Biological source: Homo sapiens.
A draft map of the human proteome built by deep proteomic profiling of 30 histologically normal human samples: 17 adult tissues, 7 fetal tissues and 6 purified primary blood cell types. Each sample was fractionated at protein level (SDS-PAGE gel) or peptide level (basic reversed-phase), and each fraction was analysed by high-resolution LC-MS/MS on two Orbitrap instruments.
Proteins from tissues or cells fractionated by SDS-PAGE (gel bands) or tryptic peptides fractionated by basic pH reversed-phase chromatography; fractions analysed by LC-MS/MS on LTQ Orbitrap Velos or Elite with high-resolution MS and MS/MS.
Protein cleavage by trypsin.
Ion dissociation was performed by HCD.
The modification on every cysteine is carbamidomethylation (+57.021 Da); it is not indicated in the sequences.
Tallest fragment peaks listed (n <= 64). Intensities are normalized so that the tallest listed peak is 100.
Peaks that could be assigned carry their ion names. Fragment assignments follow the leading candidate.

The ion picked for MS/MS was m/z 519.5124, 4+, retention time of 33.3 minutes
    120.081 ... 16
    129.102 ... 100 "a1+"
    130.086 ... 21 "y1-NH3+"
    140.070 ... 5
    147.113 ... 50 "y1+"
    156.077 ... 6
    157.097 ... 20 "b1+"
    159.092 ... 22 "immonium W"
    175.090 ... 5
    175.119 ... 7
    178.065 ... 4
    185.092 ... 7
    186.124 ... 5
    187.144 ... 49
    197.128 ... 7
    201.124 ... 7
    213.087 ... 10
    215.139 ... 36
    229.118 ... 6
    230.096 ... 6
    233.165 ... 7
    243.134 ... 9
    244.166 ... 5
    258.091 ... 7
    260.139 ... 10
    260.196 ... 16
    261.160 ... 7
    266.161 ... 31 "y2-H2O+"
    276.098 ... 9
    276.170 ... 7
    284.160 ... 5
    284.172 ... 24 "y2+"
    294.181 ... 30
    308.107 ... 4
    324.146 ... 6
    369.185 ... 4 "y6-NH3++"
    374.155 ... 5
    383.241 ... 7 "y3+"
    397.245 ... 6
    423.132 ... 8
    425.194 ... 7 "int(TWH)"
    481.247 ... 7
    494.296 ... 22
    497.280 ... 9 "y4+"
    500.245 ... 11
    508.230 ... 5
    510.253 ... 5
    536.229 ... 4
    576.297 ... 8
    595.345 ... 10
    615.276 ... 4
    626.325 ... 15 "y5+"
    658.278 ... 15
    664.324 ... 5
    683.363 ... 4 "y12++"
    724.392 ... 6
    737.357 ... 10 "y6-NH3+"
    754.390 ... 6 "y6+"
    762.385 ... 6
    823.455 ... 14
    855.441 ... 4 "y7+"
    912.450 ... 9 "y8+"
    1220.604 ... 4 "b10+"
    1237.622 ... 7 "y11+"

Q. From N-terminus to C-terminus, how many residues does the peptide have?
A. 17 residues.

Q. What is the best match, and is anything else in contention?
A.
#1 (carb)-IETWHKPDLGTQENVHK (secure)

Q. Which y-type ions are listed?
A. y1, y2, y3, y4, y5, y6, y7, y8, y11 and y12.

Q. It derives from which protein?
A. Phosphatidylinositol transfer protein alpha isoform (PITPNA, Q00169), residues 111 to 127.